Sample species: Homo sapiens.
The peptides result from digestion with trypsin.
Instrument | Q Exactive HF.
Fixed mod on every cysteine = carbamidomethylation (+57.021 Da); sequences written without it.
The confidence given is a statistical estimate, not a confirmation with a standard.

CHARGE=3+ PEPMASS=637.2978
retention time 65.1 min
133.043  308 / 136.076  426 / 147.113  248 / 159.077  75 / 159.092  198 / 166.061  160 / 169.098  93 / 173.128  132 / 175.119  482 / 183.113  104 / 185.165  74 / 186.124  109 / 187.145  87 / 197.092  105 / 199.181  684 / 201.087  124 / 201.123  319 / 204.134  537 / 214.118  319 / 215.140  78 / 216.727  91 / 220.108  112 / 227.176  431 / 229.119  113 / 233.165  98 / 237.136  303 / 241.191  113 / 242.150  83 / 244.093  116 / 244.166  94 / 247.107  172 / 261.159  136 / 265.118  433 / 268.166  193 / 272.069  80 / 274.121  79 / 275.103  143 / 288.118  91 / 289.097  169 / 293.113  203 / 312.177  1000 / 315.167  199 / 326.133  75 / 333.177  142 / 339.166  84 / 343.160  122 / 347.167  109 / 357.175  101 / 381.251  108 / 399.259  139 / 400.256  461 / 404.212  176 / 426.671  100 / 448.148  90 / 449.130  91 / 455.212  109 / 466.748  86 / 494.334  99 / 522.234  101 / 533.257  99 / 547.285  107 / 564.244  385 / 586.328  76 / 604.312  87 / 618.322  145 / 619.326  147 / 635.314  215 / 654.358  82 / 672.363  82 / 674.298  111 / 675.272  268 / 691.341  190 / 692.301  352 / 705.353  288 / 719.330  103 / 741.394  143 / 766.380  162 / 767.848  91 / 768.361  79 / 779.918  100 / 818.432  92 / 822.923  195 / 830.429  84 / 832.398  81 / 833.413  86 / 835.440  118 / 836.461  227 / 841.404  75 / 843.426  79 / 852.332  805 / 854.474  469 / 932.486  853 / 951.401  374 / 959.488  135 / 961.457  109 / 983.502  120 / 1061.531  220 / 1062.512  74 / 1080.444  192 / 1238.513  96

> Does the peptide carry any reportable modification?
Modifications to report: none.

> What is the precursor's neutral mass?
1908.872 Da. Working: subtract the proton mass 1.00728 from the m/z, then multiply by 3.

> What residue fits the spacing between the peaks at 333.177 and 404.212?
Spacing 71.035 -> alanine (A), residue mass 71.037.

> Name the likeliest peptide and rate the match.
{"LLATLCSAEVCQCAEGK": 0.99}

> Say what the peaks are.
immonium C(cam) = 133.043, y(1) = 147.113, y(2)-H2O = 186.124, a(2) = 199.181, y(2) = 204.134, b(2) = 227.176, internal SAE = 288.118, y(3)-H2O = 315.167, y(3) = 333.177, b(4)-H2O = 381.251, b(4) = 399.259, y(4) = 404.212, y(7)²⁺ = 426.671, internal CSAE = 448.148, internal CQC = 449.130, b(5)-H2O = 494.334, y(5) = 564.244, b(6)-H2O = 654.358, y(6)-H2O = 674.298, y(6)-NH3 = 675.272, y(6) = 692.301, b(7)-H2O = 741.394, y(7) = 852.332, y(8) = 951.401, b(9) = 959.488, y(9) = 1080.444, y(11) = 1238.513
Looks chimeric with: VNEPSILEMSR [z=2] - y(1) = 175.119, b(2) = 214.118, b(3) = 343.160, y(4) = 522.234, y(5) = 635.314, y(8) = 932.486, y(9) = 1061.531